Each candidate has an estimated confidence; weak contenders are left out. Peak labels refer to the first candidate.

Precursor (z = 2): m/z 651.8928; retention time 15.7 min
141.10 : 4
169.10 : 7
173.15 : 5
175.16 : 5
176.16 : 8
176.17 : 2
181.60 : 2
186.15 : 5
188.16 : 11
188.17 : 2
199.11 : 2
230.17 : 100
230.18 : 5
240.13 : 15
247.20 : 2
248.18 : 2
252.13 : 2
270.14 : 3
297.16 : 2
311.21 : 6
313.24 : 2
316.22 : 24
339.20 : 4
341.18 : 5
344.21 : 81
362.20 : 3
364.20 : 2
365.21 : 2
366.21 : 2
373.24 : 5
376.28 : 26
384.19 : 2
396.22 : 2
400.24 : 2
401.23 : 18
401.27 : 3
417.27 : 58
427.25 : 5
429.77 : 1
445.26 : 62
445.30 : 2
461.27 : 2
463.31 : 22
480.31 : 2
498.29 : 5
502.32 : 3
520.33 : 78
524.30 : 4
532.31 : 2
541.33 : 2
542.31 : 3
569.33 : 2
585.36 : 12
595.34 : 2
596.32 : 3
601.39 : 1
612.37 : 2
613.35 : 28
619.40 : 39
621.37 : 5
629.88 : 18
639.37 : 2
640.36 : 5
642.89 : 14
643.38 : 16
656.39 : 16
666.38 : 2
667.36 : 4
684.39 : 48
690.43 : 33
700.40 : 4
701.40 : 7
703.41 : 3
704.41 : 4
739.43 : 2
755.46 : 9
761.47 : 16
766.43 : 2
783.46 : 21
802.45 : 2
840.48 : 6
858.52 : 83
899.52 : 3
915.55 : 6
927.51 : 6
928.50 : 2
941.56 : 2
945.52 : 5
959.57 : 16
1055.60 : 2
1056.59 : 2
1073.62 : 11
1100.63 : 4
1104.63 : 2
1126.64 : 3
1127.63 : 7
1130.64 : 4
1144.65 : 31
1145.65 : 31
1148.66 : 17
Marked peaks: intact tag (230.17); y7 (858.52); b1 (344.21); y3 (520.33); b2 (445.26); a2 (417.27); b5 (684.39); y4 (619.40); y5 (690.43); b4 (613.35); y1 (376.28); a1 (316.22); y2 (463.31); b6 (783.46); a5 (656.39); y6 (761.47); parent-NH3++ (643.38); y8 (959.57); int. PAA (240.13); parent-H2O++ (642.89); a4 (585.36); a6 (755.46); int. PA (169.10); b8 (927.51); b7 (840.48); int. TPAA (341.18); b2-H2O (427.25); b5-NH3 (667.36); int. PA-CO (141.10); b3-H2O (524.30); int. PAAV (339.20); b4-NH3 (596.32); int. TPA (270.14); b3 (542.31); a8 (899.52); y3-H2O (502.32); y8-H2O (941.56); int. PAAVG (396.22); b6-NH3 (766.43); int. TPA-H2O (252.13); b5-H2O (666.38); b4-H2O (595.34); int. TP (199.11); y2-H2O (445.30); y4-H2O (601.39); y7++ (429.77)
Leading candidate: [TMT6plex]-NTPAAVGSK[TMT6plex] [almost certain]
Chemical formula: C51[13C]8H101N13[15N]2O17
Calculated monoisotopic mass: 1301.7709 Da
Intensity explained: 75%
Bonds covered: 8 of 8
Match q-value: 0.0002
Observed mass: 1301.771 Da
Order not fixed by the main ion series: none

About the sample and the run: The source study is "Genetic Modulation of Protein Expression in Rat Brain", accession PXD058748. Source species: Rattus norvegicus. The sample: material: whole brain. The protein sample was treated with trypsin for digestion. Setup: Orbitrap Fusion, HCD.